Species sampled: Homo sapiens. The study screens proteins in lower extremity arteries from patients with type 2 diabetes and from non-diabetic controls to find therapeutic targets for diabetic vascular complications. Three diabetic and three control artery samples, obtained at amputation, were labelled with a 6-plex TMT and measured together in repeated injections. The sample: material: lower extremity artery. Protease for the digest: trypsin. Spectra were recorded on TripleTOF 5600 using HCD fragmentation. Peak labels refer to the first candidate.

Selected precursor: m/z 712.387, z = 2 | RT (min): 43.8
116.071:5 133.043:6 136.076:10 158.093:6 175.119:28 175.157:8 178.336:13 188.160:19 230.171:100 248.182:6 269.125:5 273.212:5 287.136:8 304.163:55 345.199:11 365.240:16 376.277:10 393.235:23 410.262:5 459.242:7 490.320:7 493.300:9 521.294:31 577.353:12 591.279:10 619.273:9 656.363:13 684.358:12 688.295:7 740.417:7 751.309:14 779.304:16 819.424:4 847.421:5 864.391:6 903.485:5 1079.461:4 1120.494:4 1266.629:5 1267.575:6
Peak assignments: 376.277 -> y_1+ +K[TMT6plex]; 490.320 -> y_2+ +N; 577.353 -> y_3+ +S; 740.417 -> y_4+ +Y; 903.485 -> y_5+ +Y; 393.235 -> b_1+ +[TMT6plex]-Y; 521.294 -> b_2+ +Q; 684.358 -> b_3+ +Y; 847.421 -> b_4+ +Y; 365.240 -> a_1+; 493.300 -> a_2+; 656.363 -> a_3+; 819.424 -> a_4+; 136.076 -> Y immonium; 230.171 -> tag ion
Top candidate: [TMT6plex]-YQYYSNK[TMT6plex]
Assignment confidence: 0.99
Chemical formula: C61[13C]8H100N12[15N]2O18
Monoisotopic mass: 1422.7549 Da
Bond coverage: 6 of 6
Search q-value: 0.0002
Observed mass: 1422.759 Da
Looks chimeric with: [TMT6plex]-DNC[Carbamidomethyl]C[Carbamidomethyl]ILDER [z=2] - 175.119 -> y_1+; 304.163 -> y_2+; 459.242 -> b_2+; 619.273 -> b_3+; 779.304 -> b_4+; 1079.461 -> y_8+; 1120.494 -> b_7+